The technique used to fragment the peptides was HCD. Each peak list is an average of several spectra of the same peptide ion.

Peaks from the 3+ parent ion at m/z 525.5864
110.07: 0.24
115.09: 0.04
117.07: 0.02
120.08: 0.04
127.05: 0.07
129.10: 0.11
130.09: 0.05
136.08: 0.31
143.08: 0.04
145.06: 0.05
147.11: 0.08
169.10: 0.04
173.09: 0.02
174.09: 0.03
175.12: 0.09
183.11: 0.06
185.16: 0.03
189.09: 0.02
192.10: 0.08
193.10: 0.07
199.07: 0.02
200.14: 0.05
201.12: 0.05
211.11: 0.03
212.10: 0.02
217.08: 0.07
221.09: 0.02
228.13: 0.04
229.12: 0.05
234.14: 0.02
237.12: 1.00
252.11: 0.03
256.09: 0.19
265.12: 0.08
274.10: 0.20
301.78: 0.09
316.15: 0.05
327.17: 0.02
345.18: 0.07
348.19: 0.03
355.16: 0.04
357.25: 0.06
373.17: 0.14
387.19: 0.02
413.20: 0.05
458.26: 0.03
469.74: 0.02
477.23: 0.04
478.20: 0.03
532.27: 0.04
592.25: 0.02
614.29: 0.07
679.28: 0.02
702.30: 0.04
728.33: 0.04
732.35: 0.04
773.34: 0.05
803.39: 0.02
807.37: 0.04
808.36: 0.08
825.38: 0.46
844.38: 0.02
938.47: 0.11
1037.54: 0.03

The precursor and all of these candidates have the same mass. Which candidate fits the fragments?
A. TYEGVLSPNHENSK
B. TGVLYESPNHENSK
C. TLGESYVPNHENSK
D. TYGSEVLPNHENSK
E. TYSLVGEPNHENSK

Answer: D
b and y ions that find a matching peak: 9 for A, 8 for B, 8 for C, 12 for D and 9 for E.

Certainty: very strong
Identified fragments: Imm-H (110.07) | internal GS-28 (117.07) | internal GS-18 (127.05) | y1-18 (129.10) | y1-17 (130.09) | Imm-Y (136.08) | internal GS (145.06) | y1 (147.11) | internal SE-28 (189.09) | internal YG-28 (193.10) | internal SE-18 (199.07) | internal EV-28 (201.12) | internal EV-18 (211.11) | internal PN (212.10) | internal SE (217.08) | internal YG (221.09) | internal EV (229.12) | y2 (234.14) | a2 (237.12) | internal NH (252.11) | internal GSE-18 (256.09) | b2 (265.12) | internal GSE (274.10) | internal SEV (316.15) | y3 (348.19) | internal GSEV (373.17) | y7^2 (413.20) | y8^2 (469.74) | y4 (477.23) | internal PNHE (478.20) | internal PNHEN (592.25) | y5 (614.29) | internal PNHENS (679.28) | y6 (728.33) | b7-18 (732.35) | y7-18 (807.37) | y7-17 (808.36) | y7 (825.38) | y8 (938.47) | y9 (1037.54)